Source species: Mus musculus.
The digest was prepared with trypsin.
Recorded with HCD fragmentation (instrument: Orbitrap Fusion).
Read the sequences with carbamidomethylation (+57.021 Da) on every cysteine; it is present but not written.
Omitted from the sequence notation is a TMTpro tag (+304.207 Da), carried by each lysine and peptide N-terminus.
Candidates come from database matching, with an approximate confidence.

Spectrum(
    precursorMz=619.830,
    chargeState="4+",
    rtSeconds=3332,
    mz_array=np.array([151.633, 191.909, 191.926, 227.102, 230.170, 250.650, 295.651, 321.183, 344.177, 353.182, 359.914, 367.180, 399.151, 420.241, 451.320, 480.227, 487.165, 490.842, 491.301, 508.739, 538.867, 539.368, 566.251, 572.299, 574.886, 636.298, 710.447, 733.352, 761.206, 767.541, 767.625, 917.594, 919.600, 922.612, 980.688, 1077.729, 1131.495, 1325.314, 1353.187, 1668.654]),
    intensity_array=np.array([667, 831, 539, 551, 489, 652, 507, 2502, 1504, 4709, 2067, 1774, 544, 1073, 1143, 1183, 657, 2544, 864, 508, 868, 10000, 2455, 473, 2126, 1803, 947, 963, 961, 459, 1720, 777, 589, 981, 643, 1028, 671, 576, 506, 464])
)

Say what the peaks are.
451.320 [y1]; 490.842 [y3 2+]; 1077.729 [y4]; 539.368 [y4 2+]; 359.914 [y4 3+]; 574.886 [y5 2+]; 710.447 [y8 2+]; 420.241 [b1]; 636.298 [b3-H3PO4]; 733.352 [b4-H3PO4]; 1131.495 [b8-H3PO4]; 227.102 [internal-PE]; 399.151 [internal-PEGD]

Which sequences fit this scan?
DM[Oxidation]S[Phospho]PPEGDVAPPKK
Est. probability: 99%

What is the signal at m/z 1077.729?
Assignment for m/z 1077.729: y4, i.e. the last 4 residues (PPKK), charge 1+.

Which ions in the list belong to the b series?
b1.

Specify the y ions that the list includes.
y1, y3, y4, y5 and y8.

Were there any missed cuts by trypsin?
Total missed: 1 (after K13).